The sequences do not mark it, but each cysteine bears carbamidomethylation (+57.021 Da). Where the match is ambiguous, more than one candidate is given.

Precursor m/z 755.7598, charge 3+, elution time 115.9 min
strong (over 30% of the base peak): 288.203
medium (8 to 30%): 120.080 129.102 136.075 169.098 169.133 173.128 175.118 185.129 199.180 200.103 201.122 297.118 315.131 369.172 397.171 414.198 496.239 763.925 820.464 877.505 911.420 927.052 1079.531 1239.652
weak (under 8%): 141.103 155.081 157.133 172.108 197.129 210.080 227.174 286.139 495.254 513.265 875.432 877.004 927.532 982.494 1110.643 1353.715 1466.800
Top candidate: QADVVLLGYPVPFPLRPDIR
Match probability: 0.90
Modified residues: none; Precursor error: -4.7 ppm; Bond coverage: 9 of 19; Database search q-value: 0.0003; Order not shown by the fragments: Q1-A2, G8-V11, P12-D18
Matched peaks: y2 (288.203); y1 (175.118); Imm-F (120.080); b4-NH3 (397.171); b3 (315.131); Imm-Y (136.075); b5-NH3 (496.239); y13++ (763.925); b3-H2O (297.118); y14++ (820.464); y15++ 13C (877.505); b4 (414.198); internal LL-CO (199.180); internal PV-CO (169.133); b2 (200.103); internal LL (227.174); b5 (513.265); y15++ (877.004); a2 (172.108); y9 (1110.643); b5-H2O (495.254); internal ADV (286.139); internal PV (197.129)

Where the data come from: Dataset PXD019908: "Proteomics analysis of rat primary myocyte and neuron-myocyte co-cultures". Organism of origin: Rattus norvegicus. Digestion protease: trypsin. Acquired on Q Exactive.